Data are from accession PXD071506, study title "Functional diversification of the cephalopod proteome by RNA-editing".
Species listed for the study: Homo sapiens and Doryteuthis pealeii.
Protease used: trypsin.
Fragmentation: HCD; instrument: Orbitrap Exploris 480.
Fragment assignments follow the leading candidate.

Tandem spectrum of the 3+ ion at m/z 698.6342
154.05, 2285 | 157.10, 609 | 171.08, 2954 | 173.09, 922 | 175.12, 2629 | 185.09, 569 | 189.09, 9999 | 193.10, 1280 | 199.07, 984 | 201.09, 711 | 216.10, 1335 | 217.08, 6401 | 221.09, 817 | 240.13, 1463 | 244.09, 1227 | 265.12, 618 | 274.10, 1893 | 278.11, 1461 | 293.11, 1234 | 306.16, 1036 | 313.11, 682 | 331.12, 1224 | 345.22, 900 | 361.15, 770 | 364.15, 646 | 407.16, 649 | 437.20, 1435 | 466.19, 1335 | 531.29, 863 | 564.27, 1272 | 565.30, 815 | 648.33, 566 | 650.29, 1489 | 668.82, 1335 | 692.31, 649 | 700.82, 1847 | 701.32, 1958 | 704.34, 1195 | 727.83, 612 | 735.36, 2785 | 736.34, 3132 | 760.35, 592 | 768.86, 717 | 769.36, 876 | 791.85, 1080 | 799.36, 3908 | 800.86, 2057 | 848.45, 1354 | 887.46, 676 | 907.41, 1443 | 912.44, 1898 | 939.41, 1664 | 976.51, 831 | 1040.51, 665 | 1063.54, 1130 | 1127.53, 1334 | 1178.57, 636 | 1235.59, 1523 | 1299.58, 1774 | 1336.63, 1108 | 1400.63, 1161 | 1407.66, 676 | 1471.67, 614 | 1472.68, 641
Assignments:
int AT: 173.09
y1: 175.12
a2: 189.09
int GY-CO: 193.10
b2-H2O: 199.07
int EA: 201.09
int SQ: 216.10
b2: 217.08
int GY: 221.09
int EGG: 244.09
int YE-CO: 265.12
b3: 274.10
int GGY: 278.11
int YE: 293.11
y2: 306.16
b4-H2O: 313.11
b4: 331.12
int YEA: 364.15
int EGGY: 407.16
y3: 437.20
y9²⁺: 564.27
y4: 565.30
y5-CH4SO: 648.33
y11²⁺: 650.29
y12-CH4SO²⁺: 668.82
y12²⁺: 700.82
y12²⁺ 13C: 701.32
y13-CH4SO²⁺: 704.34
y6-CH4SO: 735.36
y13²⁺: 736.34
y14-CH4SO²⁺: 768.86
y14-CH4SO²⁺ 13C: 769.36
y14-H2O²⁺: 791.85
y6: 799.36
y14²⁺: 800.86
y7-CH4SO: 848.45
y17-CH4SO²⁺: 907.41
y7: 912.44
y17²⁺: 939.41
y8-CH4SO: 976.51
y8: 1040.51
y9-CH4SO: 1063.54
y9: 1127.53
y10-CH4SO: 1178.57
y11-CH4SO: 1235.59
y11: 1299.58
y12-CH4SO: 1336.63
y12: 1400.63
y13-CH4SO: 1407.66
y13: 1471.67
y13 13C: 1472.68
Suggested sequence: SEGGYEATGDSQISM(+15.99)KMMR, probability 99%
Elemental formula: C83H136N24O33S3; Theoretical neutral mass: 2092.8864 Da; Precursor mass error: -2.7 ppm; From protein: 70 kDa neurofilament protein (Q01241); Residues: 476-494; Order taken from the database: S1-E2, G9-D10, S14-M15